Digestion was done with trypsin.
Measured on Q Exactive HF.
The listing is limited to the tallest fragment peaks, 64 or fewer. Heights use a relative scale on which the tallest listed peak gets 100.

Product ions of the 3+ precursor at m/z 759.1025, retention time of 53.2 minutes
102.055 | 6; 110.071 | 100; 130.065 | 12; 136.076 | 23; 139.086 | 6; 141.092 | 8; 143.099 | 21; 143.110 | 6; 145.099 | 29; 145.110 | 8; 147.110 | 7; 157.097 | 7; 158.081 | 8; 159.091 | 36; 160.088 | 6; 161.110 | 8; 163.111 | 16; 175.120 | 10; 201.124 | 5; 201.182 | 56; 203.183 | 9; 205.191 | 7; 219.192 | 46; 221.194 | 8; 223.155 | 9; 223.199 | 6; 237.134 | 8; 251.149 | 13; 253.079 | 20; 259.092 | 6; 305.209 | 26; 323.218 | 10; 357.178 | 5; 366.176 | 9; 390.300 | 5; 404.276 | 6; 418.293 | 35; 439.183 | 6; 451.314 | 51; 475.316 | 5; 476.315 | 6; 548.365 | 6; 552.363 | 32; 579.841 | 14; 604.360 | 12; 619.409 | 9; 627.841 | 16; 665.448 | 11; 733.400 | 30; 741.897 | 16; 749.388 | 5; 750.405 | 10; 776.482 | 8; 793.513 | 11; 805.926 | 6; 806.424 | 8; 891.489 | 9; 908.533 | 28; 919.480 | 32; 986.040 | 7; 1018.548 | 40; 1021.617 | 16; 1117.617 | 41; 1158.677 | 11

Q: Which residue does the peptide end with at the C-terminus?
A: Lysine [K].

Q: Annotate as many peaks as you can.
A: 451.314 -> y(1) +K(+304.21), 552.363 -> y(2) +T, 665.448 -> y(3) +L, 793.513 -> y(4) +Q, 908.533 -> y(5) +D, 1021.617 -> y(6) +L, 1158.677 -> y(7) +H, 579.841 -> y(7)^2+, 418.293 -> b(1) +(+304.21)-I, 475.316 -> b(2) +G, 604.360 -> b(3) +E, 733.400 -> b(4) +E, 919.480 -> b(5) +W, 1018.548 -> b(6) +V, 1117.617 -> b(7) +V, 627.841 -> b(8)^2+ +H, 741.897 -> b(10)^2+ +LD, 805.926 -> b(11)^2+ +Q, 776.482 -> y(4)-NH3, 390.300 -> a(1), 891.489 -> a(5), 223.155 -> int. HL-CO, 237.134 -> int. VH, 251.149 -> int. HL, 259.092 -> int. EE, 357.178 -> int. LDQ, 366.176 -> int. HLD, 102.055 -> imm(E), 110.071 -> imm(H), 159.091 -> imm(W), 806.424 -> b(11)^2+ 13C

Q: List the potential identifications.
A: (+304.21)-IGEEWVVHLDQLTK(+304.21)
ID confidence: confident

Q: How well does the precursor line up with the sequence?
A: With a calculated m/z of 759.1017, the error comes to +1.0 ppm.

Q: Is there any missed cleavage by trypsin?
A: Zero.

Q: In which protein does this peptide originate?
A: Alpha-1,4 glucan phosphorylase (GP, A0A4Y5R007), residues 508 to 521 (shared; other genes: 1).

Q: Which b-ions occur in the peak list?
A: b1, b2, b3, b4, b5, b6, b7, b8, b10 and b11.